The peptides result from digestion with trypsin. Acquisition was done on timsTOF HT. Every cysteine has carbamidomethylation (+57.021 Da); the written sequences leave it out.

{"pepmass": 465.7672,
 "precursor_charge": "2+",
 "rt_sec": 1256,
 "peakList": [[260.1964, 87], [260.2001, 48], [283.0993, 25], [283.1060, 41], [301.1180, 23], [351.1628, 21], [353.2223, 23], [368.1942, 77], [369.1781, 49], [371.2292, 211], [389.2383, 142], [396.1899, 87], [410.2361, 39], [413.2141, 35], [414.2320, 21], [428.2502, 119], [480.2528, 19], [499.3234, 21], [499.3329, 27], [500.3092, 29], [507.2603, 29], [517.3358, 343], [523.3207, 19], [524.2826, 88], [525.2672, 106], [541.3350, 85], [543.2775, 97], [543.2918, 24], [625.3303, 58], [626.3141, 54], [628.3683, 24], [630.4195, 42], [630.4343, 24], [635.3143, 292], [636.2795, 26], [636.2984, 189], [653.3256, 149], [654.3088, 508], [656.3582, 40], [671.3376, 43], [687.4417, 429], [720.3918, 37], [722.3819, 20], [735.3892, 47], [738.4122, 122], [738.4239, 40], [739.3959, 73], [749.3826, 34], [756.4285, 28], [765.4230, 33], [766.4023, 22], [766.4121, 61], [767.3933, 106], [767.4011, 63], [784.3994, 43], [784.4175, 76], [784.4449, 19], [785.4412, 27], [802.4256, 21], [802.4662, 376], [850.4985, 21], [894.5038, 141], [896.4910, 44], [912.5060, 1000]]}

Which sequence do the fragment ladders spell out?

The precursor is at m/z 465.7672, its charge is 2+, and its neutral mass is 929.520 Da.

From a start of water plus a proton (19.018), the y ions read from the C-terminal end:
y2 260.1964: +241.1786 = possibly K + L/I
y3 389.2383: +129.0419 = E
y4 517.3358: +128.0975 = K
y5 630.4195: +113.0837 = L/I
y6 687.4417: +57.0222 = G
y7 802.4662: +115.0245 = D
Last y -> MH+ (whole peptide): 128.06 = Q

Take a proton (1.007) as the start and read the b series from the N-terminus:
b ion 301.1180: +300.1107 = possibly H + Y, or N + W
b ion 671.3376: +370.2196 = an open gap
b ion 784.4175: +113.0799 = L/I
Final b -> MH+ less water: 128.10 = K

Record: peptide QDGLKELK, matched; mass 929.518 Da, calculated. These steps cannot tell L from I.

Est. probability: 99%
Matched peaks: 654.3088 [b6-NH3]; 687.4417 [y6]; 802.4662 [y7]; 517.3358 [y4]; 371.2292 [y3-H2O]; 653.3256 [b6-H2O]; 389.2383 [y3]; 428.2502 [int GLKE]; 767.3933 [b7-NH3]; 525.2672 [b5-NH3]; 524.2826 [b5-H2O]; 260.1964 [y2]; 396.1899 [b4-H2O]; 784.4175 [b7]; 766.4121 [b7-H2O]; 671.3376 [b6]; 630.4195 [y5]; 283.1060 [b3-H2O]; 500.3092 [y4-NH3]; 756.4285 [a7]; 785.4412 [y7-NH3]; 301.1180 [b3]; 499.3234 [y4-H2O]; 414.2320 [int DGLK]; 784.4449 [y7-H2O]